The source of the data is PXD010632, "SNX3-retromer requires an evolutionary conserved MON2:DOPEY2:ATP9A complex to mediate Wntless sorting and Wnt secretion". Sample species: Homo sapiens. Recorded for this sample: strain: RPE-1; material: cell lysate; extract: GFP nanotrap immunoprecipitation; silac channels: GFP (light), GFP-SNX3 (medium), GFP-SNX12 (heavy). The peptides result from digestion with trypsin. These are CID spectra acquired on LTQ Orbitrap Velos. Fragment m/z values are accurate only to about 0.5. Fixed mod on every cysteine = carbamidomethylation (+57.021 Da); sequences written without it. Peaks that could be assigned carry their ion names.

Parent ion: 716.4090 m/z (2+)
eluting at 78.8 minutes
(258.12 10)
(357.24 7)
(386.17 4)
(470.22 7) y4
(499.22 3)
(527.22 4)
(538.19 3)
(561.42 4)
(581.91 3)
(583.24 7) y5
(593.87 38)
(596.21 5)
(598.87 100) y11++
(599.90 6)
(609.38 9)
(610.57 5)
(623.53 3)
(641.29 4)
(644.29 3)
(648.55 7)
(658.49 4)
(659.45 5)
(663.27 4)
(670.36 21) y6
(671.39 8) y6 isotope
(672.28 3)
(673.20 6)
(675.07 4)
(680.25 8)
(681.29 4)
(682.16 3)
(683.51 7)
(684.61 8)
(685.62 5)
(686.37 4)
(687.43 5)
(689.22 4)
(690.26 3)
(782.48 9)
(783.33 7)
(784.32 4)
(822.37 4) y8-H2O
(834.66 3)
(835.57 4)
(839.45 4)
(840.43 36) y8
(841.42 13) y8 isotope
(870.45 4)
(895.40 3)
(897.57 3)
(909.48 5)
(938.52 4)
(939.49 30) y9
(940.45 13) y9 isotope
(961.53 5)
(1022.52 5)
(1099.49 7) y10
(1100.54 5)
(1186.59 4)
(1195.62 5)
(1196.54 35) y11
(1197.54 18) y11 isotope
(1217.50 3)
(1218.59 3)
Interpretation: K(+8)VPCVGLSIGVER(+10) (confident)
Modified residues: a heavy SILAC label on K1 and a heavy SILAC label on R13 | Chemical formula: C49[13C]12H108N12[15N]6O18S | Precursor mass error: +0.0 ppm | Intensity explained: 52% | Backbone bonds with an ion: 7 of 12 | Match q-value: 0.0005 | Precursor neutral mass: 1430.803 Da